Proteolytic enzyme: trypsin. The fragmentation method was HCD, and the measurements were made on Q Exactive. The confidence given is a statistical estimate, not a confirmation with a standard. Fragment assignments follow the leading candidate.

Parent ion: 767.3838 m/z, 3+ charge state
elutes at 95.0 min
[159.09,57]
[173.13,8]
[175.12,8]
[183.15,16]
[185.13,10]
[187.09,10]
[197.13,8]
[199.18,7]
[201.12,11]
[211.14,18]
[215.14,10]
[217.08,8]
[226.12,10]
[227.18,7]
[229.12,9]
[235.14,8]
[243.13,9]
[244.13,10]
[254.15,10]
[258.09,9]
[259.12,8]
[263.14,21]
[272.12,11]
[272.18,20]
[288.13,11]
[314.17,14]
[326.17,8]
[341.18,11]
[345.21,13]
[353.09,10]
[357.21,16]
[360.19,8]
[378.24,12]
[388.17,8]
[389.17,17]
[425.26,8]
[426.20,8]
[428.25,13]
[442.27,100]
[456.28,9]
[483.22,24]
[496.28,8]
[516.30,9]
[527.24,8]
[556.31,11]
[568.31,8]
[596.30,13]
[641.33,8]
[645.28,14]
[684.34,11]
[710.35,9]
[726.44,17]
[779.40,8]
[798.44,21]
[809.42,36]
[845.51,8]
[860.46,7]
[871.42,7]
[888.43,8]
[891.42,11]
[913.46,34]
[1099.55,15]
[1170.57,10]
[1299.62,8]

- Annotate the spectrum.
  159.09 (imm(W)), 185.13 (b2), 314.17 (int IEA), 345.21 (y3), 442.27 (y4), 556.31 (y5), 684.34 (b7-H2O), 798.44 (y7), 888.43 (b8), 913.46 (y8), 1099.55 (y9), 1170.57 (y10), 1299.62 (y11)

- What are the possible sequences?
  LADAMVTWIEAWDELNPPTK
Est. probability: 99%

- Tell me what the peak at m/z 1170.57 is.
  m/z 1170.57 is due to y10, that is, the last 10 residues (AWDELNPPTK), charge 1+.